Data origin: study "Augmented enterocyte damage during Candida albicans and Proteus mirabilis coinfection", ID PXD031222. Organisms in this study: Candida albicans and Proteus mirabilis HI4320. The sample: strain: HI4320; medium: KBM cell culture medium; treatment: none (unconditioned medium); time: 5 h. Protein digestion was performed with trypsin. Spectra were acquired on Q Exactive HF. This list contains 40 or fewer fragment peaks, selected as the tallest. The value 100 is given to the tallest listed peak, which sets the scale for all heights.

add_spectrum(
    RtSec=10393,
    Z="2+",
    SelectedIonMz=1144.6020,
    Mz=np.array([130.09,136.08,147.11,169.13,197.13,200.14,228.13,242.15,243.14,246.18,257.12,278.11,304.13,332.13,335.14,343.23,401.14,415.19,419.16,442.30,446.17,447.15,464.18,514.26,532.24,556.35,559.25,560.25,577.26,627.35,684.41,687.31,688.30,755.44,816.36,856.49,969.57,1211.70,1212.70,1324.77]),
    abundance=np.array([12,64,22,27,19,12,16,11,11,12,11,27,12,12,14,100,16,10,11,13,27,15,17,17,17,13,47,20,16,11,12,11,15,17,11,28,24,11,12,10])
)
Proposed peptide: EGYNLQQMLEILTAQNVPVK
Assignment confidence: 0.99
Modifications: none | Theoretical neutral mass: 2287.1882 Da | Precursor mass error: +0.5 ppm | Matched intensity: 85% | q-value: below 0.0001 | Neutral mass: 2287.189 Da | Order not fixed by the main ion series: E1-N4, Q6-L9, E10-I11
Ions assigned: 147.11 is y1 | 246.18 is y2 | 343.23 is y3 | 442.30 is y4 | 556.35 is y5 | 684.41 is y6 | 755.44 is y7 | 856.49 is y8 | 969.57 is y9 | 1211.70 is y11 | 464.18 is b4 | 577.26 is b5 | 130.09 is y1-NH3 | 332.13 is b3-H2O | 446.17 is b4-H2O | 447.15 is b4-NH3 | 559.25 is b5-H2O | 687.31 is b6-H2O | 688.30 is b6-NH3 | 816.36 is b7-NH3 | 169.13 is internal-VP-CO | 197.13 is internal-VP | 200.14 is internal-NL-CO | 228.13 is internal-NL | 242.15 is internal-LQ | 243.14 is internal-LE | 257.12 is internal-QQ | 278.11 is internal-YN | 335.14 is internal-GYN | 415.19 is internal-TAQN | 136.08 is immonium Y | 1212.70 is y11 iso1